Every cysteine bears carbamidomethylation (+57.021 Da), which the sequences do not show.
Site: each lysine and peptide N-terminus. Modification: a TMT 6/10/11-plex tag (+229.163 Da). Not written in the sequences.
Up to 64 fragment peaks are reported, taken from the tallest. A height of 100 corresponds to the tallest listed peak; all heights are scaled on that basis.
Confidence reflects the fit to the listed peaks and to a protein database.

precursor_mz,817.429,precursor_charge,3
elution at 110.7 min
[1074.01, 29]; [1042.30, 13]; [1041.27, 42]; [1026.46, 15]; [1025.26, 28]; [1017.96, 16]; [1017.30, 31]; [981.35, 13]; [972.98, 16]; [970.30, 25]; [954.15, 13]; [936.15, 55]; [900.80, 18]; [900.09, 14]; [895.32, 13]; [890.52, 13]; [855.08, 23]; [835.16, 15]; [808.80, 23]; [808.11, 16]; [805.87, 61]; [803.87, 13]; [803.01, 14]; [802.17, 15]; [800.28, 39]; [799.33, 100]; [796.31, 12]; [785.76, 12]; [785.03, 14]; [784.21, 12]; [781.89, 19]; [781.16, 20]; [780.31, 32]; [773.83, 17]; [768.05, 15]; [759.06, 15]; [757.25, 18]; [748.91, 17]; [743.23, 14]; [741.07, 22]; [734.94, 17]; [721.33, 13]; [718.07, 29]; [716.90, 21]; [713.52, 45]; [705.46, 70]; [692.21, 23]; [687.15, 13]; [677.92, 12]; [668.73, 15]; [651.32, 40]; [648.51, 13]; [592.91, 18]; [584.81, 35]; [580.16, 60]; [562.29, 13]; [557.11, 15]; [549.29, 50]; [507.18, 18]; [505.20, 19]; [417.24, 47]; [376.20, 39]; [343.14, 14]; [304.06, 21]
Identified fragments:
| m/z | ion |
|---|---|
| 304.06 | y2+ |
| 417.24 | y3+ |
| 580.16 | y4+ |
| 651.32 | y5+ |
| 970.30 | y8+ |
| 1041.27 | y9+ |
| 343.14 | b1+ |
| 780.31 | b5+ |
| 895.32 | b6+ |
| 705.46 | b11++ |
| 741.07 | b12++ |
| 936.15 | b16++ |
| 1017.30 | b17++ |
| 1074.01 | b18++ |
| 781.16 | b5+ 13C |
| 1042.30 | y9+ 13C |
First choice: LPQLVDMAAQIADGM[+15.9949]AYIER, 98%
Modified residues: oxidation on M15 | Molecular formula: C104[13C]4H177N26[15N]O33S2 | Theoretical neutral mass: 2449.2548 Da | Intensity explained: 34% | Backbone bonds with an ion: 9 of 19 | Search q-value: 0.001 | From protein: Tyrosine-protein kinase Yes (YES1, P07947) | Protein positions: 370-389 | Organism: Homo sapiens | Precursor neutral mass: 2449.265 Da

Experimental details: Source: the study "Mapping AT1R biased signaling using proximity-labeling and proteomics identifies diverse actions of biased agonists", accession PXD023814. Source organism: Homo sapiens. Sample conditions: material: cells (streptavidin-enriched proximity-labeled proteins); genotype: doxycycline-inducible AT1R-APEX overexpression; extract: biotin-streptavidin enrichment; method: TMT multiplexed labeling, Orbitrap. Protease used: trypsin. Fragment ions were generated by CID. Fragment tolerance: 0.5 m/z.